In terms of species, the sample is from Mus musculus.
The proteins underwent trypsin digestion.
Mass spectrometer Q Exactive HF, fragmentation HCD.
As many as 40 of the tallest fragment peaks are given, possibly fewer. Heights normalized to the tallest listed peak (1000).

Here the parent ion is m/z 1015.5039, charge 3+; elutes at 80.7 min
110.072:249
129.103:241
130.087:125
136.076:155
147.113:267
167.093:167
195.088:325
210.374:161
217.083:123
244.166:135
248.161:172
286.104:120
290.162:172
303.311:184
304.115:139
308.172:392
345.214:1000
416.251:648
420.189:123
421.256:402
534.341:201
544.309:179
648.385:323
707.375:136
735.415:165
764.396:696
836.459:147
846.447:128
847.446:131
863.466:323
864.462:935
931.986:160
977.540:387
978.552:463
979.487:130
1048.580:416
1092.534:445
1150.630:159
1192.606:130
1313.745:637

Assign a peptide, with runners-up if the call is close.
* HGIILNSEIATNGETSDTVNDVGYQAPTK 99%

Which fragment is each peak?
345.214 (y3), 864.462 (b8), 764.396 (y7), 416.251 (y4), 978.552 (b9 isotope), 1092.534 (y10), 1048.580 (b10), 421.256 (b4), 308.172 (b3), 977.540 (b9), 195.088 (b2), 648.385 (b6), 863.466 (y8), 147.113 (y1), 110.072 (Imm-H), 129.103 (y1-H2O), 534.341 (b5), 544.309 (y5), 290.162 (b3-H2O), 248.161 (y2), 167.093 (a2), 735.415 (b7), 136.076 (Imm-Y), 836.459 (a8), 304.115 (int TSD), 707.375 (y6), 847.446 (b8-H2O isotope), 846.447 (b8-H2O), 130.087 (y1-NH3), 420.189 (int GYQA), 217.083 (int SE), 286.104 (int TSD-H2O)

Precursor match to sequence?
With a calculated m/z of 1015.4984, the error comes to +5.4 ppm.

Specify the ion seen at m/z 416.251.
At m/z 416.251: y4, corresponding to the last 4 residues (APTK), charge 1+.